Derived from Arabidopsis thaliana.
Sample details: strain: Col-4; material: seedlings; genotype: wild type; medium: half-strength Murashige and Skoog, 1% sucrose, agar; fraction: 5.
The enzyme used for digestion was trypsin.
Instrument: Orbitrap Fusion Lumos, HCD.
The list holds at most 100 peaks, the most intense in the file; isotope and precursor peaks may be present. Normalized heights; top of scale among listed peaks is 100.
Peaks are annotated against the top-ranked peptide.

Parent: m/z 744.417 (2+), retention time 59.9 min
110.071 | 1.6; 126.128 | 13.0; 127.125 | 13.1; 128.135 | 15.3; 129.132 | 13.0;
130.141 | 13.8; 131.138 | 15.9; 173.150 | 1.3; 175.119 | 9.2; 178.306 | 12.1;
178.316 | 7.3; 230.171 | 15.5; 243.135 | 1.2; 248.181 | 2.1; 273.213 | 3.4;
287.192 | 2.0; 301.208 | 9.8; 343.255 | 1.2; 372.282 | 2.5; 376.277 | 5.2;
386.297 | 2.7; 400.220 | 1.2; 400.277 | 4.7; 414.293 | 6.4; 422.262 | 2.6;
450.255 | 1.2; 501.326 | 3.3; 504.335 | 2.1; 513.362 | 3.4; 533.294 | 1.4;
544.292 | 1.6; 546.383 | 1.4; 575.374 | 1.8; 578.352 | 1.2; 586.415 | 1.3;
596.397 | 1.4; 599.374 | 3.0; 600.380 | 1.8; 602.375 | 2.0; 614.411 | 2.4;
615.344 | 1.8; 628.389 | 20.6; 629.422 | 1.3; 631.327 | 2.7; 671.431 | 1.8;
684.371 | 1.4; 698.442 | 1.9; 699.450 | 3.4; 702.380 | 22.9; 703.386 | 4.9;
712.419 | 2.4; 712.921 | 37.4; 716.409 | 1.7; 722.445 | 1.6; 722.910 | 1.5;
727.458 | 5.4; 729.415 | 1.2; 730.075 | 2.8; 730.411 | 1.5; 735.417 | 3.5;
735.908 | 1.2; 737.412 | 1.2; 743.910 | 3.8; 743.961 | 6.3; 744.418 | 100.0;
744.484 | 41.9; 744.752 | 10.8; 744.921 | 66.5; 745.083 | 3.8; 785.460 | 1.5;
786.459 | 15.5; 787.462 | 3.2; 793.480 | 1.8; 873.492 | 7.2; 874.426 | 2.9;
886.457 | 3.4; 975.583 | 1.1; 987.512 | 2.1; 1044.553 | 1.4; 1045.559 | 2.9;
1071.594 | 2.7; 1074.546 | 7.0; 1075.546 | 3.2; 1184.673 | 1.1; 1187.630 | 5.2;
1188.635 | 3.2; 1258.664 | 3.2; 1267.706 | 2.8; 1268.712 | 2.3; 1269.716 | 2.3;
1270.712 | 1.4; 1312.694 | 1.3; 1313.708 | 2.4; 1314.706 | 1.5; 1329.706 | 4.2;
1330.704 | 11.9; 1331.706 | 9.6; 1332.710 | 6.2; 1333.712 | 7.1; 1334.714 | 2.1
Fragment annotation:
175.119  y1 +R
615.344  y5
702.380  y6 +S
874.426  y8 +GD
987.512  y9 +L
1074.546  y10 +S
1187.630  y11 +I
301.208  b1 +(+229.16)-A
414.293  b2 +I
501.326  b3 +S
614.411  b4 +L
671.431  b5 +G
786.459  b6 +D
873.492  b7 +S
1071.594  b9 +PT
1184.673  b10 +L
1313.708  b11 +E
400.220  y3-17
684.371  y6-18
596.397  b4-18
273.213  a1
386.297  a2
586.415  a4
735.417  precursor-18^2+
735.908  precursor-17^2+
744.418  precursor^2+
230.171  whole tag
126.128  reporter ion
127.125  reporter ion
128.135  reporter ion
129.132  reporter ion
130.141  reporter ion
131.138  reporter ion
703.386  y6 13C
744.921  precursor^2+ 13C
787.462  b6 13C
1075.546  y10 13C
1188.635  y11 13C
1314.706  b11 13C
Best candidate: (+229.16)-AISLGDSPTLER
Reliability: 0.99
Mods: a TMT 6/10/11-plex tag on the N-terminus
Calculated monoisotopic mass: 1486.8194 Da
Bond coverage: 10 of 11
Precursor neutral mass: 1486.819 Da
Stretches of unproven order: P8-T9